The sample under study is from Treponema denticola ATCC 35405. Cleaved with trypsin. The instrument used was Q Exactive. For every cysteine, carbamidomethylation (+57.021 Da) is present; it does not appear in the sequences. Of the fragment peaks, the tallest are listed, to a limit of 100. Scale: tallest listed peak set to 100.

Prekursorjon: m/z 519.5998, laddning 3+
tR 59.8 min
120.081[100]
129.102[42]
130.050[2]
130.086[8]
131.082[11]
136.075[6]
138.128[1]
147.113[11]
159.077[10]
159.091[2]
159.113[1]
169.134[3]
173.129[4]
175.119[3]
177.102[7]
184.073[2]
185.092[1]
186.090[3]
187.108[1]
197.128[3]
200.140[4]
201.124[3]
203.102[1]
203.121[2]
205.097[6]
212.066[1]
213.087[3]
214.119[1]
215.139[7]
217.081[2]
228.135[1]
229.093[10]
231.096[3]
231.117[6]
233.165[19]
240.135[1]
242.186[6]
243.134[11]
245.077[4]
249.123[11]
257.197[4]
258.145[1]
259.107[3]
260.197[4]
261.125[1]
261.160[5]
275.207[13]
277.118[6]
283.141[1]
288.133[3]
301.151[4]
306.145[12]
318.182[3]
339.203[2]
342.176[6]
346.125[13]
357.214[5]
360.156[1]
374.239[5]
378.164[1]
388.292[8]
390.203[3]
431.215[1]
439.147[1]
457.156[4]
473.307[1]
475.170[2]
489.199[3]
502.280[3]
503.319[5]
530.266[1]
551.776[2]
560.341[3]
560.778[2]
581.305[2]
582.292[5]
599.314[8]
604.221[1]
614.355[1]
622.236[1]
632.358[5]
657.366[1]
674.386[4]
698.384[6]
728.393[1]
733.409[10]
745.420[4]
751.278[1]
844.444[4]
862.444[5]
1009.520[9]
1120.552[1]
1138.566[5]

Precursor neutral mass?
1555.778 Da, from (m/z − 1.00728) × 3.

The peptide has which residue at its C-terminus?
Lysine (K)

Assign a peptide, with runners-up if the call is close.
TGFIEFETEDIKK [0.99]

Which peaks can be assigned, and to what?
147.11,y1+
275.21,y2+
388.29,y3+
503.32,y4+
632.36,y5+
733.41,y6+
862.44,y7+
1009.52,y8+
1138.57,y9+
159.08,b2+
306.15,b3+
129.10,y1-H2O+
130.09,y1-NH3+
257.20,y2-H2O+
614.36,y5-H2O+
844.44,y7-H2O+
1120.55,y9-H2O+
560.78,y9-H2O++
288.13,b3-H2O+
530.27,b5-H2O+
131.08,a2+
177.10,int GF-CO
203.10,int ET-CO
205.10,int GF
213.09,int ET-H2O
215.14,int IE-CO
217.08,int ED-CO
231.10,int ET
233.17,int FI-CO
242.19,int IK
243.13,int IE
245.08,int ED
249.12,int EF-CO
259.11,int EF-H2O
261.16,int FI
277.12,int EF
318.18,int GFI
346.13,int TED
357.21,int DIK
360.16,int FET-H2O
378.16,int FET
390.20,int FIE
475.17,int ETED
120.08,immonium F